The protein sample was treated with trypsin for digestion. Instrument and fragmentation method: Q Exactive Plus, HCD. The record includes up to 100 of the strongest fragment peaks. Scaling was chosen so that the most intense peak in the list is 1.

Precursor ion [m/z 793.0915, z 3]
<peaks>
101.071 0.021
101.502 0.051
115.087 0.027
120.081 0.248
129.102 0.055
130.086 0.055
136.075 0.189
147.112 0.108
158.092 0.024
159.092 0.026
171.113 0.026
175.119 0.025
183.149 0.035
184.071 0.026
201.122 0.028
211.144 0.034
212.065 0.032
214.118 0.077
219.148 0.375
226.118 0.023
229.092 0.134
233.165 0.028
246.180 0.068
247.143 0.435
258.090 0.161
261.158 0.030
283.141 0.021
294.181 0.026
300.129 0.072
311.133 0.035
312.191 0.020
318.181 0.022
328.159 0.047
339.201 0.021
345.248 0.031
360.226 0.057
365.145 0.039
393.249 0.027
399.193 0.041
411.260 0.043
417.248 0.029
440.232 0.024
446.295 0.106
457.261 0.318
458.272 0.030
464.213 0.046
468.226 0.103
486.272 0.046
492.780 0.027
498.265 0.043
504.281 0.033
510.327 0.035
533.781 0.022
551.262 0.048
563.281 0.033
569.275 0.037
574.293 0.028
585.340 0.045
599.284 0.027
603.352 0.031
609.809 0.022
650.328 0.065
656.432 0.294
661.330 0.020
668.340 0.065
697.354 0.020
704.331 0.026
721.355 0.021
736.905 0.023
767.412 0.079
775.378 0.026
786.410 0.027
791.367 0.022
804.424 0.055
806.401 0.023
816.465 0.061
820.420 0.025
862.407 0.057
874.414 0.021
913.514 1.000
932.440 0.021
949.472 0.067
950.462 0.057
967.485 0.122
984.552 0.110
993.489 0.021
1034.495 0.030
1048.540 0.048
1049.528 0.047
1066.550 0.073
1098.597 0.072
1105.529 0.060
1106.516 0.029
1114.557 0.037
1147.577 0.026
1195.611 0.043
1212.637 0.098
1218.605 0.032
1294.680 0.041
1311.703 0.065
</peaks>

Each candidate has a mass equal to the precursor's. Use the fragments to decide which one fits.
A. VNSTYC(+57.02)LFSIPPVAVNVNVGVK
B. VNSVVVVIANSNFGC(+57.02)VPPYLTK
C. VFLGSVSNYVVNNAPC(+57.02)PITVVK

Choice C, VFLGSVSNYVVNNAPC(+57.02)PITVVK. Totals of matched b and y ions: 3 for A, 2 for B and 21 for C.

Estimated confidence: confident
Matched peaks: 147.112 y1 +K | 246.180 y2 +V | 345.248 y3 +V | 446.295 y4 +T | 656.432 y6 +PI | 816.465 y7 +C(+57.02) | 913.514 y8 +P | 457.261 y8++ | 984.552 y9 +A | 492.780 y9++ | 1098.597 y10 +N | 1212.637 y11 +N | 1311.703 y12 +V | 247.143 b2 +VF | 360.226 b3 +L | 417.248 b4 +G | 504.281 b5 +S | 603.352 b6 +V | 804.424 b8 +SN | 967.485 b9 +Y | 1066.550 b10 +V | 129.102 y1-H2O | 130.086 y1-NH3 | 1195.611 y11-NH3 | 1294.680 y12-NH3 | 486.272 b5-H2O | 585.340 b6-H2O | 786.410 b8-H2O | 949.472 b9-H2O | 950.462 b9-NH3 | 1048.540 b10-H2O | 1049.528 b10-NH3 | 219.148 a2 | 171.113 internal-LG | 183.149 internal-PI-CO | 201.122 internal-TV | 211.144 internal-PI | 214.118 internal-VN | 229.092 internal-NN | 233.165 internal-FL-CO | 258.090 internal-PC(+57.02) | 261.158 internal-FL | 283.141 internal-NAP | 294.181 internal-PIT-H2O | 300.129 internal-NNA | 312.191 internal-PIT | 318.181 internal-FLG | 328.159 internal-VNN | 365.145 internal-SNY | 411.260 internal-PITV | 464.213 internal-VSNY | 468.226 internal-PC(+57.02)PI | 510.327 internal-PITVV | 569.275 internal-PC(+57.02)PIT | 668.340 internal-PC(+57.02)PITV | 120.081 imm. F | 136.075 imm. Y